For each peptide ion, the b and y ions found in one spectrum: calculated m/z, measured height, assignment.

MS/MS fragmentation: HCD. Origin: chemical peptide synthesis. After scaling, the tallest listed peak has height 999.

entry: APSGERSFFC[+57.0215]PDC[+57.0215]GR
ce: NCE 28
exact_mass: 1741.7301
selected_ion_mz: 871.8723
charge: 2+
msms:
  175.119: 85  # y1
  392.171: 999  # y3
  604.251: 103  # y5
  651.279: 126  # y10^2
  787.827: 130  # y13^2
  836.354: 75  # y14^2
  1058.418: 59  # y8
  1139.494: 79  # b10
  1145.450: 64  # y9
  1351.574: 633  # b12

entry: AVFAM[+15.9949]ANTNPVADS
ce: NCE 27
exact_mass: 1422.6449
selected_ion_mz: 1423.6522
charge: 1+
msms:
  318.181: 132  # b3
  389.218: 254  # b4
  488.235: 959  # y5
  536.254: 704  # b5
  602.278: 266  # y6
  607.291: 844  # b6
  703.326: 113  # y7
  721.334: 512  # b7
  817.369: 113  # y8
  822.381: 674  # b8
  888.406: 140  # y9
  936.424: 999  # b9
  1033.477: 176  # b10
  1035.441: 74  # y10
  1106.478: 62  # y11
  1132.546: 319  # b11
  1203.583: 177  # b12
  1253.547: 35  # y12
  1318.610: 83  # b13

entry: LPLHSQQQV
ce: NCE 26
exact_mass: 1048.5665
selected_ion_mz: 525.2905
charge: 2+
msms:
  118.086: 201  # y1
  211.144: 74  # b2
  246.145: 240  # y2
  374.203: 55  # y3
  402.722: 514  # b7^2
  461.287: 155  # b4
  466.751: 999  # b8^2
  468.749: 194  # y8^2
  502.262: 125  # y4
  548.319: 75  # b5
  676.378: 301  # b6
  804.436: 862  # b7
  839.437: 57  # y7
  932.495: 382  # b8
  936.490: 140  # y8

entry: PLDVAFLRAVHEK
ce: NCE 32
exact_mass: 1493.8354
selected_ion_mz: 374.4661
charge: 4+
msms:
  147.113: 238  # y1
  195.111: 13  # y5^3
  207.111: 49  # y3^2
  211.144: 203  # b2
  276.155: 250  # y2
  284.840: 18  # y7^3
  326.171: 999  # b3
  333.863: 22  # y8^3
  370.214: 38  # y6^2
  407.236: 14  # b11^3
  413.214: 162  # y3
  425.239: 254  # b4
  426.756: 225  # y7^2
  456.769: 24  # b8^2
  492.287: 44  # b9^2
  496.277: 60  # b5
  500.290: 409  # y8^2
  512.283: 43  # y4
  535.809: 485  # y9^2
  583.320: 45  # y5
  585.343: 159  # y10^2
  642.857: 190  # y11^2
  643.345: 133  # b6
  739.421: 44  # y6
  852.505: 58  # y7
  983.567: 26  # b9
  999.573: 48  # y8
  1070.611: 52  # y9

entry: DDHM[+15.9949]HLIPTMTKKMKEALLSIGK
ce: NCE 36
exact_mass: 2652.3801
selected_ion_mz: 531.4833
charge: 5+
msms:
  147.113: 630  # y1
  159.113: 37  # y3^2
  202.629: 20  # y4^2
  204.134: 999  # y2
  231.061: 65  # b2
  259.171: 68  # y5^2
  315.713: 26  # y6^2
  317.218: 320  # y3
  326.611: 341  # b5^2
  368.120: 96  # b3
  383.153: 803  # b6^2
  404.250: 964  # y4
  439.695: 358  # b7^2
  479.800: 34  # y9^2
  488.221: 24  # b8^2
  515.155: 94  # b4
  517.334: 692  # y5
  538.745: 59  # b9^2
  545.320: 54  # y10^2
  560.325: 81  # y15^3
  592.676: 757  # y16^3
  609.368: 138  # y11^2
  652.214: 482  # b5
  673.415: 129  # y12^2
  701.456: 82  # y7
  713.025: 37  # b18^3
  723.939: 47  # y13^2
  765.298: 243  # b6
  789.460: 92  # y14^2
  830.498: 66  # y8
  839.983: 142  # y15^2
  878.383: 138  # b7
  888.510: 82  # y16^2
  1089.634: 31  # y10

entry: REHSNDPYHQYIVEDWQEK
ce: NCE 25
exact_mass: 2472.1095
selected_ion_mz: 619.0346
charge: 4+
msms:
  147.113: 43  # y1
  212.109: 49  # b3^2
  255.625: 65  # b4^2
  276.155: 68  # y2
  286.151: 21  # b2
  295.650: 17  # y4^2
  312.646: 105  # b5^2
  353.164: 25  # y5^2
  370.160: 499  # b6^2
  379.500: 23  # b9^3
  404.214: 63  # y3
  417.685: 29  # y6^2
  418.686: 17  # b7^2
  422.187: 746  # b10^3
  423.210: 145  # b3
  467.219: 315  # y7^2
  476.541: 999  # b11^3
  500.218: 21  # b8^2
  510.242: 17  # b4
  514.236: 379  # b12^3
  523.761: 21  # y8^2
  547.259: 57  # b13^3
  568.747: 272  # b9^2
  578.942: 11  # y13^3
  590.293: 245  # y4
  605.293: 12  # y9^2
  624.285: 23  # b5
  628.615: 76  # b15^3
  632.776: 323  # b10^2
  669.322: 33  # y10^2
  690.642: 12  # b16^3
  705.320: 445  # y5
  714.308: 853  # b11^2
  733.328: 10  # b17^3
  737.852: 48  # y11^2
  739.312: 159  # b6
  770.850: 909  # b12^2
  820.384: 253  # b13^2
  834.363: 803  # y6
  836.365: 61  # b7
  867.910: 270  # y13^2
  884.906: 45  # b14^2
  925.423: 55  # y14^2
  933.431: 754  # y7
  942.419: 141  # b15^2
  982.445: 47  # y15^2
  999.428: 72  # b8
  1025.961: 22  # y16^2
  1035.459: 36  # b16^2
  1046.515: 227  # y8
  1136.487: 18  # b9
  1209.579: 129  # y9

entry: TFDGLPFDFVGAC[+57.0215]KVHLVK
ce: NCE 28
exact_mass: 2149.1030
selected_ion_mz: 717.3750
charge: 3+
msms:
  147.113: 99  # y1
  249.123: 173  # b2
  421.172: 58  # b4
  496.324: 49  # y4
  534.256: 55  # b5
  629.360: 39  # y11^2
  686.874: 46  # y12^2
  760.408: 69  # y13^2
  808.935: 999  # y14^2
  883.518: 41  # y7
  893.987: 186  # y16^2
  951.501: 598  # y17^2
  952.972: 61  # b17^2
  1011.577: 112  # y9

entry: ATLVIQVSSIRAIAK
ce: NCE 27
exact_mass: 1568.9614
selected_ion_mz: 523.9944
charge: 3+
msms:
  147.113: 340  # y1
  173.092: 350  # b2
  218.150: 32  # y2
  286.176: 44  # b3
  379.748: 20  # y7^2
  385.245: 65  # b4
  423.264: 175  # y8^2
  472.798: 45  # y9^2
  536.827: 261  # y10^2
  593.369: 999  # y11^2
  642.904: 776  # y12^2
  699.446: 722  # y13^2
  712.435: 101  # b14^2
  749.969: 82  # y14^2
  845.520: 74  # y8
  944.589: 71  # y9